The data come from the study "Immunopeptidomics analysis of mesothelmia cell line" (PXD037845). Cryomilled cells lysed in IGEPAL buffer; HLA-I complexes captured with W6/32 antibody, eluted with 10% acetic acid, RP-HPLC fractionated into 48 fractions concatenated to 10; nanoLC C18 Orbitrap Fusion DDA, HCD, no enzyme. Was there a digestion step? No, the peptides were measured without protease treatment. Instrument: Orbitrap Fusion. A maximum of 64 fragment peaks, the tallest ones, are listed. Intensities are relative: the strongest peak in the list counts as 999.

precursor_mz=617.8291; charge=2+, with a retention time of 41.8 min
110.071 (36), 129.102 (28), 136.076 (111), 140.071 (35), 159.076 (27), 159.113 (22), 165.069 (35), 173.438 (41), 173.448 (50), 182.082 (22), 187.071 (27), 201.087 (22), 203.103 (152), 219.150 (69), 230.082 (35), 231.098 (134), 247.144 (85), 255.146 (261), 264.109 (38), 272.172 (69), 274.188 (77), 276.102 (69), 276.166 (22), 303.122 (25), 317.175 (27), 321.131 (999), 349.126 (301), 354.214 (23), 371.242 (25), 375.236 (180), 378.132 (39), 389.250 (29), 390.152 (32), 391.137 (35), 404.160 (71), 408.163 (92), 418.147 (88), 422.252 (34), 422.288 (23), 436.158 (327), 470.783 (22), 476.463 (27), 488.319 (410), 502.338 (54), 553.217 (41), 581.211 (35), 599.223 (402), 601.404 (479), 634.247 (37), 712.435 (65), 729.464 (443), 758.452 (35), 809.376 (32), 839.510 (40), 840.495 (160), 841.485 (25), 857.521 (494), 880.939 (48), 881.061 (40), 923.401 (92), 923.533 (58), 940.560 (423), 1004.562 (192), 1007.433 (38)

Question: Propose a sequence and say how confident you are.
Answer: TEM(+15.99)QQILTRV
Confidence in the match: 99%

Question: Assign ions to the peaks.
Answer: 203.103 a2, 231.098 b2, 274.188 y2, 371.242 internal LTR, 375.236 y3, 378.132 b3, 404.160 internal M(+15.99)QQ, 488.319 y4, 601.404 y5, 634.247 b5, 712.435 y6-NH3, 729.464 y6, 839.510 y7-H2O, 840.495 y7-NH3, 857.521 y7, 940.560 y8-CH4SO, 1004.562 y8